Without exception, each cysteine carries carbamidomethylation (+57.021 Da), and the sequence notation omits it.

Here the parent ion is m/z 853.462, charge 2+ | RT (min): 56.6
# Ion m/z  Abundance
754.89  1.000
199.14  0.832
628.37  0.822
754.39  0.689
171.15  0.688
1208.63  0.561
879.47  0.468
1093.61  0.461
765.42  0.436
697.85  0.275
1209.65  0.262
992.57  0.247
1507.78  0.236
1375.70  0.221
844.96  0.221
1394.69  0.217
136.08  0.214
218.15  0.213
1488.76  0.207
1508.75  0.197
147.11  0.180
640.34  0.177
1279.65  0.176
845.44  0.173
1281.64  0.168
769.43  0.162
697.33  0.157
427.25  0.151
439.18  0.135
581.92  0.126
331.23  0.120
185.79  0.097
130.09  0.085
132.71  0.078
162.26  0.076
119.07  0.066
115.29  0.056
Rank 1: VVLDADTINHPAQ[+0.9840]LAK (almost certain)
Elemental formula: C75H124N20O25 | Calculated monoisotopic mass: 1704.9046 Da | Explained intensity: 82% | Protein match: Voltage-dependent L-type calcium channel subunit beta-3 (CACNB3, P54284) | Position in protein: 267-282 | Order taken from the database: P11-Q13
Assigned peaks: 130.09 = y1-NH3; 147.11 = y1; 171.15 = a2; 199.14 = b2; 218.15 = y2; 331.23 = y3; 427.25 = b4; 628.37 = y6; 640.34 = y12^2+; 697.85 = y13^2+; 754.39 = y14^2+; 754.89 = y14^2+ 13C; 765.42 = y7; 844.96 = precursor-NH3^2+; 879.47 = y8; 992.57 = y9; 1093.61 = y10; 1208.63 = y11; 1279.65 = y12; 1375.70 = b13; 1394.69 = y13; 1488.76 = b14; 1507.78 = y14

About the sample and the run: Source organism: Homo sapiens. Which fragmentation method? HCD.